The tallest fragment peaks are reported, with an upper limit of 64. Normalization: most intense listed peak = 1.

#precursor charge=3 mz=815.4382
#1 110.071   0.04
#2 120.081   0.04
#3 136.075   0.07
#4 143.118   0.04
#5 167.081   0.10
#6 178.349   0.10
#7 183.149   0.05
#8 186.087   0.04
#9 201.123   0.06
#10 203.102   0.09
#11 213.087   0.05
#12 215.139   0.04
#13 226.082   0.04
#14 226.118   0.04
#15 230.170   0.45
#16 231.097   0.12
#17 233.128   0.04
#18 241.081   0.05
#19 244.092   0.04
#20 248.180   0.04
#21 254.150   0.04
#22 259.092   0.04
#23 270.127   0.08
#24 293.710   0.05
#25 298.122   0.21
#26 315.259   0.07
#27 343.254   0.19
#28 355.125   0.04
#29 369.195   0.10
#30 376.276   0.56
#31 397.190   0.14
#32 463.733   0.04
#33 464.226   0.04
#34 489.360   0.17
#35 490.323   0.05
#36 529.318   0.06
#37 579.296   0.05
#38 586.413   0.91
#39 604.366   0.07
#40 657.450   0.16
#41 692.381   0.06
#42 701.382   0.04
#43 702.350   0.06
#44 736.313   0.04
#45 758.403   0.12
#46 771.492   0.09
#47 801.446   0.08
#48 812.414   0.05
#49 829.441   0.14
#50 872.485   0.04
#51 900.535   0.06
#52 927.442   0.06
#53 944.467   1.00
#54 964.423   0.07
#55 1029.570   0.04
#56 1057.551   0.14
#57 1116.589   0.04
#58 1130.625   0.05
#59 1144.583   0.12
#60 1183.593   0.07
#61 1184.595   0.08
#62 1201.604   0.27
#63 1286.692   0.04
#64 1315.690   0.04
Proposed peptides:
1. [+229.1629]-IFNN[-17.0265]GADLSGITEENAPLK[+229.1629]: fair, 70%
Observed mass: 2443.293 Da
Peak identities:
#1 110.071   0.04 unassigned
#2 120.081   0.04 Imm-F
#3 136.075   0.07 unassigned
#4 143.118   0.04 unassigned
#5 167.081   0.10 unassigned
#6 178.349   0.10 unassigned
#7 183.149   0.05 unassigned
#8 186.087   0.04 internal NA
#9 201.123   0.06 internal LS
#10 203.102   0.09 internal TE-CO
#11 213.087   0.05 internal TE-H2O
#12 215.139   0.04 internal IT
#13 226.082   0.04 internal N[-17.0265]GA
#14 226.118   0.04 unassigned
#15 230.170   0.45 whole tag
#16 231.097   0.12 internal TE
#17 233.128   0.04 unassigned
#18 241.081   0.05 internal EE-H2O
#19 244.092   0.04 internal EN
#20 248.180   0.04 unassigned
#21 254.150   0.04 unassigned
#22 259.092   0.04 internal EE
#23 270.127   0.08 unassigned
#24 293.710   0.05 y3++
#25 298.122   0.21 unassigned
#26 315.259   0.07 a1+
#27 343.254   0.19 b1+
#28 355.125   0.04 unassigned
#29 369.195   0.10 unassigned
#30 376.276   0.56 y1+
#31 397.190   0.14 unassigned
#32 463.733   0.04 unassigned
#33 464.226   0.04 unassigned
#34 489.360   0.17 y2+
#35 490.323   0.05 b2+
#36 529.318   0.06 unassigned
#37 579.296   0.05 unassigned
#38 586.413   0.91 y3+
#39 604.366   0.07 b3+
#40 657.450   0.16 y4+
#41 692.381   0.06 unassigned
#42 701.382   0.04 b4+
#43 702.350   0.06 unassigned
#44 736.313   0.04 unassigned
#45 758.403   0.12 b5+
#46 771.492   0.09 y5+
#47 801.446   0.08 a6+
#48 812.414   0.05 b6-NH3+
#49 829.441   0.14 b6+
#50 872.485   0.04 unassigned
#51 900.535   0.06 y6+
#52 927.442   0.06 b7-NH3+
#53 944.467   1.00 b7+
#54 964.423   0.07 unassigned
#55 1029.570   0.04 y7+
#56 1057.551   0.14 b8+
#57 1116.589   0.04 a9+
#58 1130.625   0.05 y8+
#59 1144.583   0.12 b9+
#60 1183.593   0.07 b10-H2O+
#61 1184.595   0.08 b10-H2O+ M+1
#62 1201.604   0.27 b10+
#63 1286.692   0.04 unassigned
#64 1315.690   0.04 unassigned

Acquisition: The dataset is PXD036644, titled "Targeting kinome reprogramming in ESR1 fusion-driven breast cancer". The study covers Homo sapiens and Mus musculus. The peptides result from digestion with trypsin. Spectra were recorded on LTQ Orbitrap using HCD fragmentation.